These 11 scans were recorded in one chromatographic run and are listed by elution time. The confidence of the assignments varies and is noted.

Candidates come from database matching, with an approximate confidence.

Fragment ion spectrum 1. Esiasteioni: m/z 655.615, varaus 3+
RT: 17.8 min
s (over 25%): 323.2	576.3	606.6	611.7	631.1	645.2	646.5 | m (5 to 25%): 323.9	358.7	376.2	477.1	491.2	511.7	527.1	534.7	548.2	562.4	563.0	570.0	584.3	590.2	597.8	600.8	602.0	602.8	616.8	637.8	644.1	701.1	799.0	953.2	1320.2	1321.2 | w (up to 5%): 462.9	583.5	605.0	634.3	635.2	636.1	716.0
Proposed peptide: [TMT6plex]-S[Phospho]GDETPGS[Phospho]EAPGDK[TMT6plex]
Estimated probability: 0.55
Not ruled out: [TMT6plex]-SGDET[Phospho]PGS[Phospho]EAPGDK[TMT6plex] [0.40]
Peak assignments (best match):
- 376.2: y1
- 491.2: y2
- 548.2: y3
- 645.2: y4
- 323.2: y4++
- 358.7: y5++
- 583.5: y9++
- 634.3: y10++
- 799.0: b5
- 953.2: b7
- 477.1: b7++
- 1320.2: b10
- 534.7: y9-H3PO4++
- 701.1: b5-H3PO4
- 511.7: b8-H3PO4++
- 576.3: b9-H3PO4++
- 611.7: b10-H3PO4++
- 1321.2: b10 M+1

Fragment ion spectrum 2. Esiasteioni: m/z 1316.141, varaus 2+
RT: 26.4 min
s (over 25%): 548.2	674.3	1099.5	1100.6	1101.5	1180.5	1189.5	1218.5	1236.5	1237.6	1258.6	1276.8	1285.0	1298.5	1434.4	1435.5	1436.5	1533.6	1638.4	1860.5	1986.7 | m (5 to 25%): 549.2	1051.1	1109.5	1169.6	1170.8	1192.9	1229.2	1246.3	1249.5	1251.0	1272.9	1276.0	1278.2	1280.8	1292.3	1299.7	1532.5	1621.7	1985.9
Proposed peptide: [TMT6plex]-SK[TMT6plex]PAAADS[Phospho]EGEEEEDTAK[TMT6plex]
Estimated probability: 0.65
Not ruled out: [TMT6plex]-SK[TMT6plex]PAAADSEGEEEEDT[Phospho]AK[TMT6plex] [0.25]
Peak assignments (best match):
- 548.2: y3
- 1236.5: y9
- 1532.5: y11
- 1860.5: y15
- 674.3: b2
- 1099.5: b7
- 1434.4: y11-H3PO4
- 1109.5: y17-H3PO4++
- 1249.5: b8-NH3
- 1985.9: b15-H3PO4
- 549.2: y3 M+1
- 1100.6: b7 M+1

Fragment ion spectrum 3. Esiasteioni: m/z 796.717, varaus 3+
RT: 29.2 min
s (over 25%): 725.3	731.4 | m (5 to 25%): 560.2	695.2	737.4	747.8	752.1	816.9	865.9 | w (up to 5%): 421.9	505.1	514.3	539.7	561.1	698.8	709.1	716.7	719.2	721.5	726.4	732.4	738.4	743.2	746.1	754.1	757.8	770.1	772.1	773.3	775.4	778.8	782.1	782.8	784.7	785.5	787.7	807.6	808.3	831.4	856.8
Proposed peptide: [TMT6plex]-PGPT[Phospho]PSGTNVGSSGRS[Phospho]PSK[TMT6plex]
Estimated probability: 0.50
Not ruled out: [TMT6plex]-PGPTPS[Phospho]GTNVGSSGRS[Phospho]PSK[TMT6plex] [0.20]; [TMT6plex]-PGPTPSGTNVGS[Phospho]SGRS[Phospho]PSK[TMT6plex] [0.05]
Peak assignments (best match):
- 772.1: y13++
- 725.3: b13++
- 865.9: b16-H3PO4++
- 731.4: a5

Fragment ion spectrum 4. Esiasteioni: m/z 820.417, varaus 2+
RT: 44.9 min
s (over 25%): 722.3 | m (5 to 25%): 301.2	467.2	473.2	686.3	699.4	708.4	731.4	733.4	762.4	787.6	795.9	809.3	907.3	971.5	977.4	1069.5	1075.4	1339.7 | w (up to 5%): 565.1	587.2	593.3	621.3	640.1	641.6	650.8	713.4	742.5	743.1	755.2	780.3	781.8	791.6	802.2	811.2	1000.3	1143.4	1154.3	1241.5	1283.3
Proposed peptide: [TMT6plex]-APS[Phospho]PAPAVS[Phospho]PK[TMT6plex]
Estimated probability: 0.99
Peak assignments:
- 473.2: y2
- 907.3: y6
- 1075.4: y8
- 1339.7: y10
- 301.2: b1
- 565.1: b3
- 733.4: b5
- 1000.3: b8
- 641.6: y4-H3PO4
- 722.3: y4-NH3
- 809.3: y6-H3PO4
- 977.4: y8-H3PO4
- 1241.5: y10-H3PO4
- 621.3: y10-H3PO4++
- 467.2: b3-H3PO4
- 1069.5: b9-H3PO4

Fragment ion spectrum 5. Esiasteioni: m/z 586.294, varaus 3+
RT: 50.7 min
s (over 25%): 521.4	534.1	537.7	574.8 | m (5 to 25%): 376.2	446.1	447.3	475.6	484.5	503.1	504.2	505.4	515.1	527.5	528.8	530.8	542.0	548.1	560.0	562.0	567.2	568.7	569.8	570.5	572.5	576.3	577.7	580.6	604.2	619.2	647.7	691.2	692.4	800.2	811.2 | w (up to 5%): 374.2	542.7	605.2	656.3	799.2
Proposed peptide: [TMT6plex]-ATS[Phospho]PSTLVSTGPSSR
Estimated probability: 0.40
Not ruled out: [TMT6plex]-ATSPST[Phospho]LVSTGPSSR [0.25]; [TMT6plex]-ATSPS[Phospho]TLVSTGPSSR [0.20]
Peak assignments (best match):
- 446.1: y4
- 503.1: y5
- 604.2: y6
- 691.2: y7
- 534.1: b8++
- 577.7: b9++
- 374.2: a2
- 484.5: b7++ or b8-H3PO4++

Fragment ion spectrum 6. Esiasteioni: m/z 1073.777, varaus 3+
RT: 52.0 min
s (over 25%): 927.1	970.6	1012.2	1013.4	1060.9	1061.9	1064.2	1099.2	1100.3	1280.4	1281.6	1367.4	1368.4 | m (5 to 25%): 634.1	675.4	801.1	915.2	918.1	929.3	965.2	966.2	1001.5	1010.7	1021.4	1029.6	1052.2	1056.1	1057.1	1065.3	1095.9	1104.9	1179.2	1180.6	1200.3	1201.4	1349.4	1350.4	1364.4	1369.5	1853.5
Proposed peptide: [TMT6plex]-SGSMEEDVDTSPGGDYYTSPNS[Phospho]PTSSSR
Estimated probability: 0.75
Peak assignments:
- 634.1: y6
- 801.1: y7
- 915.2: y8
- 1012.2: y9
- 1099.2: y10
- 1200.3: y11
- 927.1: y17++
- 970.6: y18++
- 1021.4: y19++
- 965.2: b7
- 1064.2: b8
- 1179.2: b9
- 1280.4: b10
- 1367.4: b11
- 929.3: b16++
- 1010.7: b17++
- 1060.9: b18++
- 1104.9: b19++
- 1029.6: y20-H3PO4++
- 1349.4: b11-H2O
- 1001.5: b17-H2O++
- 918.1: y17-NH3++ or y17-H2O++
- 1013.4: y9 M+1
- 1065.3: b8 M+1
- 1100.3: y10 M+1
- 1350.4: b11-H2O M+1
- 1368.4: b11 M+1

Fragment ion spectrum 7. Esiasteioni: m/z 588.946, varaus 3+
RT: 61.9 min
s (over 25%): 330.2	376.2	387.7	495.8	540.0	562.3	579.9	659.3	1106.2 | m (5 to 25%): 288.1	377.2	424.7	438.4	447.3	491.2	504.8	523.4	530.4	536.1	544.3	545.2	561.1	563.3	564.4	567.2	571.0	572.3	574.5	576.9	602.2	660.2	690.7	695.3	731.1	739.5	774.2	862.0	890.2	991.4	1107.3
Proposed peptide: [TMT6plex]-QS[Phospho]SSYEDPWK[TMT6plex]
Estimated probability: 0.35
Not ruled out: [TMT6plex]-QSS[Phospho]SYEDPWK[TMT6plex] [0.35]; [TMT6plex]-QSSS[Phospho]YEDPWK[TMT6plex] [0.25]
Peak assignments (best match):
- 376.2: y1
- 562.3: y2
- 659.3: y3
- 774.2: y4
- 387.7: y4++
- 862.0: b5
- 991.4: b6
- 495.8: b6++
- 1106.2: b7
- 602.2: b8++
- 447.3: b6-H3PO4++
- 504.8: b7-H3PO4++
- 330.2: a1 or y3++
- 377.2: y1 M+1
- 563.3: y2 M+1
- 660.2: y3 M+1
- 1107.3: b7 M+1

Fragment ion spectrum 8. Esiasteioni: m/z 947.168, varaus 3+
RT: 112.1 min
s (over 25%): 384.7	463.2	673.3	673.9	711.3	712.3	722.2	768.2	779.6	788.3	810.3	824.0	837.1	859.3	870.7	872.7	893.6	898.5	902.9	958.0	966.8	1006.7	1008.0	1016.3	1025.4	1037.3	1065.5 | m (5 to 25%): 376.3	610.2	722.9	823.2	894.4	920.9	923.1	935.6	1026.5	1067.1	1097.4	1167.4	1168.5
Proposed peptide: [TMT6plex]-K[TMT6plex]LS[Phospho]IGQYDNDAASQVTFSK[TMT6plex]
Estimated probability: 0.98
Peak assignments:
- 463.2: y2
- 610.2: y3
- 711.3: y4
- 810.3: y5
- 1025.4: y7
- 1167.4: y9
- 722.2: b8++
- 779.6: b9++
- 837.1: b10++
- 872.7: b11++
- 1065.5: b15++
- 673.3: b8-H3PO4++
- 788.3: b10-H3PO4++
- 823.2: b11-H3PO4++
- 859.3: b12-H3PO4++
- 712.3: y4 M+1
- 1026.5: y7 M+1

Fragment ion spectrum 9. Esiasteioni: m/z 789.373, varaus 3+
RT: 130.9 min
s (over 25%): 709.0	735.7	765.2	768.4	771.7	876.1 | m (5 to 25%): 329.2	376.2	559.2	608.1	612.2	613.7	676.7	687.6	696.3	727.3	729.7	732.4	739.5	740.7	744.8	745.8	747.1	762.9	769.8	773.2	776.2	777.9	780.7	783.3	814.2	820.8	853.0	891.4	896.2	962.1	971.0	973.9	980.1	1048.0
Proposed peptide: [TMT6plex]-VPGENGS[Phospho]PEM[Oxidation]FLSHALAER
Estimated probability: 0.98
Peak assignments:
- 559.2: y5
- 696.3: y6
- 709.0: y12++
- 820.8: y14++
- 971.0: y17++
- 329.2: b1
- 612.2: b4
- 735.7: b11++
- 771.7: y14-H3PO4++
- 613.7: b10-H3PO4++
- 765.2: b6-H2O or y7-H2O
- 783.3: y7 or b6

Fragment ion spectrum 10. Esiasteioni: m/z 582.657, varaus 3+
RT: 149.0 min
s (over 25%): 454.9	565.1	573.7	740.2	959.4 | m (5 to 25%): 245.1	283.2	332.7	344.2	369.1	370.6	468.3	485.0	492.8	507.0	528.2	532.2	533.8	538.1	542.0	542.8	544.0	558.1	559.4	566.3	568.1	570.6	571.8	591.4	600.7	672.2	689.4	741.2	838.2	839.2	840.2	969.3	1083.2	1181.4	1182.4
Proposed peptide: [TMT6plex]-LSQS[Phospho]IPFVPVPPR
Estimated probability: 0.75
Not ruled out: [TMT6plex]-LS[Phospho]QSIPFVPVPPR [0.20]
Peak assignments (best match):
- 369.1: y3
- 565.1: y5
- 283.2: y5++
- 332.7: y6++
- 454.9: y8++
- 558.1: b3
- 838.2: b5
- 1181.4: b8
- 591.4: b8++
- 740.2: b5-H3PO4
- 370.6: b5-H3PO4++
- 492.8: b7-H3PO4++
- 468.3: b6++ or y4
- 542.0: b7++ or b8-H3PO4++
- 741.2: b5-H3PO4 M+1
- 839.2: b5 M+1
- 1182.4: b8 M+1

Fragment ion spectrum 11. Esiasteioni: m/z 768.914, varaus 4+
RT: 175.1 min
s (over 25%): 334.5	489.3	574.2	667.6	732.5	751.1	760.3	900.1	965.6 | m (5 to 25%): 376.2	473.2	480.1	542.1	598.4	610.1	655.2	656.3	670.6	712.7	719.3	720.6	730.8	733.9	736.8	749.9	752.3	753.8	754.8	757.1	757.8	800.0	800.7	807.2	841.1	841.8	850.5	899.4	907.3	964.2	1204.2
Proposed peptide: [TMT6plex]-GIPLPTGDTS[Phospho]PEPELLPGDPLPPPK[TMT6plex]
Estimated probability: 0.70
Not ruled out: [TMT6plex]-GIPLPT[Phospho]GDTSPEPELLPGDPLPPPK[TMT6plex] [0.10]; [TMT6plex]-GIPLPTGDT[Phospho]SPEPELLPGDPLPPPK[TMT6plex] [0.10]
Peak assignments (best match):
- 376.2: y1
- 473.2: y2
- 667.6: y4
- 334.5: y4++
- 574.2: y9++
- 751.1: y12++
- 800.0: y13++
- 964.2: b16++
- 841.8: b14-H2O++

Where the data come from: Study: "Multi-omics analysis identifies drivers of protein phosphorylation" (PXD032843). Biological source: Mus musculus. The study asks which genetic factors drive protein phosphorylation across genetically diverse mice. Heart, kidney and liver from one male and one female mouse of each of 58 Collaborative Cross strains were profiled for proteins, phosphopeptides and transcripts. Phosphorylation QTL were mapped and mediation analysis identified kinases and other regulators. Each run is a TMT multiplex of many mice. Recorded for this sample: strain: Collaborative Cross strains (mixed in multiplex); material: liver; treatment: fasted 6 hours; extract: Fe-NTA phosphopeptide enrichment; multiplexed samples: male and female mice of 58 Collaborative Cross strains plus pooled reference. Enzyme used for proteolysis: trypsin. Fragmented using CID. Low-resolution MS/MS; allow 0.5 m/z on fragment masses.